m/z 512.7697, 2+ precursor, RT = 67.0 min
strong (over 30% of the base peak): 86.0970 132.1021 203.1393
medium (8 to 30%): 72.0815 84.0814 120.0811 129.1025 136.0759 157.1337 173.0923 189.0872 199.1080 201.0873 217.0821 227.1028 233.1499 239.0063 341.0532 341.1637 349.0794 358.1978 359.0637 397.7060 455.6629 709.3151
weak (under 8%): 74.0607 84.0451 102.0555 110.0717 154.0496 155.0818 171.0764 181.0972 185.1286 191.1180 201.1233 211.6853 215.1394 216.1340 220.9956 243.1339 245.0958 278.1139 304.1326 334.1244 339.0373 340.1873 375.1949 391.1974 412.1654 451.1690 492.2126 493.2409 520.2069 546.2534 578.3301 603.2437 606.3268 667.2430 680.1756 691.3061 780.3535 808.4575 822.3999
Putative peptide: SESKNYIAL, 90%; else STSQAAYLAL, 10%
The evidence is split between these peptides.
Modifications: none | Formula: C45H73N11O16 | Calculated monoisotopic mass: 1023.5237 Da | Error: +1.1 ppm | Matched intensity: 46% | Bond coverage: 5 of 8 | Taxon: Homo sapiens | Measured neutral mass: 1023.525 Da | Order taken from the database: S1-E2, S3-N5
Fragment ions, assuming the first:
132.1021 → y1
203.1393 → y2
808.4575 → y7
217.0821 → b2
546.2534 → b5
709.3151 → b6
822.3999 → b7
185.1286 → y2-H2O
691.3061 → b6-H2O
189.0872 → a2
391.1974 → int NYI
493.2409 → int SKNY
84.0451 → imm(E-H2O)
84.0814 → imm(K-NH3)
86.0970 → imm(L/I)
102.0555 → imm(E)
136.0759 → imm(Y)

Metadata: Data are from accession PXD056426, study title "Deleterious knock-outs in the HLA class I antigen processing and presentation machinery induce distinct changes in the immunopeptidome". Sample: Homo sapiens. The sample: strain: HAP1; material: cultured cells; extract: HLA class I immunopeptides (W6/32 immunoprecipitation). The analysis was done without digesting the sample with a protease. MS instrument: Q Exactive HF | fragmentation: HCD.